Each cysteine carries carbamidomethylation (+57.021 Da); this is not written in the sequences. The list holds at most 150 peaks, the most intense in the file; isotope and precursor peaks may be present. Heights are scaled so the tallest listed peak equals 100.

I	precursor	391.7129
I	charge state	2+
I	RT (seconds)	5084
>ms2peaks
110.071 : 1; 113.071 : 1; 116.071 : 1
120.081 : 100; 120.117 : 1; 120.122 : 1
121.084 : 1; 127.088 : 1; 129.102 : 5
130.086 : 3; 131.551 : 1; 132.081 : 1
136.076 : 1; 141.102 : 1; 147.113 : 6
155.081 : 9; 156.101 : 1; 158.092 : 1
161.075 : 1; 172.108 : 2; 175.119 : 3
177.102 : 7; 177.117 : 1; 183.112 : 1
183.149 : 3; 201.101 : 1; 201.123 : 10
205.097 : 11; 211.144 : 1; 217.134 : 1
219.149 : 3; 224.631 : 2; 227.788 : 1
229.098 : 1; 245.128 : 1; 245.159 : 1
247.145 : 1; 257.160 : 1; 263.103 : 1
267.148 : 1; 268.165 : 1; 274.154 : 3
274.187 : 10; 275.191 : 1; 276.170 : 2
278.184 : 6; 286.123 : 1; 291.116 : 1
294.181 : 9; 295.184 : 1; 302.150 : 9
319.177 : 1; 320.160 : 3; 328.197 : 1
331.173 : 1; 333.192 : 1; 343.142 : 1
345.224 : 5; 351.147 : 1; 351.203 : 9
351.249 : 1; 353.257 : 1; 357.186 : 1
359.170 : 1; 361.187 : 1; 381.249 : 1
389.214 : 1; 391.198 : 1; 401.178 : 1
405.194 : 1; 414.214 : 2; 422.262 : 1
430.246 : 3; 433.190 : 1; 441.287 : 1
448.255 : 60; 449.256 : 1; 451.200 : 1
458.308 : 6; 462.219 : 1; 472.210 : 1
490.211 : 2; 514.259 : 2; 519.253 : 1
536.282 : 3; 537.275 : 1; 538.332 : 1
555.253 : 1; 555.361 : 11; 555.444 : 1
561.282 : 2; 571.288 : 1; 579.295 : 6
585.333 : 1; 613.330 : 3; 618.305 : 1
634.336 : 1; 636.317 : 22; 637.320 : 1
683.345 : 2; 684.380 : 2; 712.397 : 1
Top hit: VFGQGFK
ID confidence: 0.98
Mods: none
Formula: C38H55N9O9
Calculated monoisotopic mass: 781.4123 Da
Error: -1.3 ppm
Explained intensity: 49%
Backbone bonds with an ion: 5 of 6
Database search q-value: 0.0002
Measured neutral mass: 781.411 Da
What each peak is:
- y1 +K, 147.113
- y2 +F, 294.181
- y3 +G, 351.203
- y5 +GQ, 536.282
- y6 +F, 683.345
- b2 +VF, 247.145
- b6, 636.317
- y1-H2O, 129.102
- y1-NH3, 130.086
- y3-H2O, 333.192
- y5-NH3, 519.253
- b4-H2O, 414.214
- b6-H2O, 618.305
- a2, 219.149
- a3, 276.170
- FG-CO internal, 177.102
- FG internal, 205.097
- immonium F, 120.081
- immonium F isotope, 121.084
- y2 isotope, 295.184
- b6 isotope, 637.320

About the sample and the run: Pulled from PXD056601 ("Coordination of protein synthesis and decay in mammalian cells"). This sample is of Mus musculus origin. The peptides result from digestion with trypsin. Fragment spectra were generated by HCD and measured on Orbitrap Exploris 480.